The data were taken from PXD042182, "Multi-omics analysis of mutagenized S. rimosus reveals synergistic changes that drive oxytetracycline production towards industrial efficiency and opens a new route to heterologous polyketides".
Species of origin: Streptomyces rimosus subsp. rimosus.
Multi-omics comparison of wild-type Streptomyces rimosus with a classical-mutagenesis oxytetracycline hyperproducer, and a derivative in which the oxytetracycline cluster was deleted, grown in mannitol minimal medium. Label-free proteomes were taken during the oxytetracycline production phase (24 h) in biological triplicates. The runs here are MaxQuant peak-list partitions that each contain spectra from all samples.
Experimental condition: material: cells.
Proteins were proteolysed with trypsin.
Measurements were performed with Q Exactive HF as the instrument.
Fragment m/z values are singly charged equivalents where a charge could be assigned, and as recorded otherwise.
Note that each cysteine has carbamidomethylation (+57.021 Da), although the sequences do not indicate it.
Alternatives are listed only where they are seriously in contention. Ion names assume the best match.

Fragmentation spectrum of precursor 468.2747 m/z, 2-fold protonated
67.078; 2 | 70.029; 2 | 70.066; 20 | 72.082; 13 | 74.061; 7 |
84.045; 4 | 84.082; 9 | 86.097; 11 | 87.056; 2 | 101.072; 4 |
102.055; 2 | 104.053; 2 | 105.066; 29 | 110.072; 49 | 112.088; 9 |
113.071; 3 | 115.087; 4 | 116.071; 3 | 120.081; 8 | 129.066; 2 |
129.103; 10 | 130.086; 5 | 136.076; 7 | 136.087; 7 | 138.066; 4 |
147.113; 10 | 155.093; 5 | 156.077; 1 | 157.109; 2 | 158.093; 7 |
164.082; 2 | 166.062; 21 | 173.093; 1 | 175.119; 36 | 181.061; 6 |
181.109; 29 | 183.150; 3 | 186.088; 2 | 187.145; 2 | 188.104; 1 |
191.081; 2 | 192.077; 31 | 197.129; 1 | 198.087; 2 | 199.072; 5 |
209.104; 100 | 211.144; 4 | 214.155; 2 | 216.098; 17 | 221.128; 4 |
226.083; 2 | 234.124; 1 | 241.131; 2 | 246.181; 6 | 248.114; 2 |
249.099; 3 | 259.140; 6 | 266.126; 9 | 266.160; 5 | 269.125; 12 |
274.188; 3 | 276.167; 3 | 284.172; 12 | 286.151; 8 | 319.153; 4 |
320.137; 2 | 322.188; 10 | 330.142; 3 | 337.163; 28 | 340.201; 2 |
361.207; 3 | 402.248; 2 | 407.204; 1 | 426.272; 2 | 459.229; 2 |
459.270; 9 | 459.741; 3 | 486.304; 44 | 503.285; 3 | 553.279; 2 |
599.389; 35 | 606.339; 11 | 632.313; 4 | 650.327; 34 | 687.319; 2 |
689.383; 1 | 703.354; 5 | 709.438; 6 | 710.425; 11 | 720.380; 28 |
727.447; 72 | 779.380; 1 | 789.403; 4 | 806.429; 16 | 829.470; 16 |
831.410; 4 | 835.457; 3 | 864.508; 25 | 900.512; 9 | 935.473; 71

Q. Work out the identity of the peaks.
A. 175.119 y1 +R; 276.167 y2 +T; 486.304 y4 +PL; 599.389 y5 +L; 727.447 y6 +Q; 864.508 y7 +H; 209.104 b2 +AH; 337.163 b3 +Q; 157.109 y1-18; 158.093 y1-17; 259.140 y2-17; 709.438 y6-18; 710.425 y6-17; 319.153 b3-18; 320.137 b3-17; 181.109 a2; 459.270 precursor-18(2+); 183.150 internal LP-28; 211.144 internal LP; 266.126 internal HQ; 70.066 Imm-P; 74.061 Imm-T; 84.045 Imm-Q-17; 86.097 Imm-L/I; 101.072 Imm-Q; 110.072 Imm-H; 112.088 Imm-R-17

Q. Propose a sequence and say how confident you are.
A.
* AHQLPLTR 99%

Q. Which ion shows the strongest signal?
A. Identity of m/z 209.104: b2 - the first 2 residues (AH), charge 1+.

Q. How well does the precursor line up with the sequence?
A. m/z calculated: 468.2747. Resulting error: 0.0 ppm.

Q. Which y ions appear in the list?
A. y1, y2, y4, y5, y6 and y7.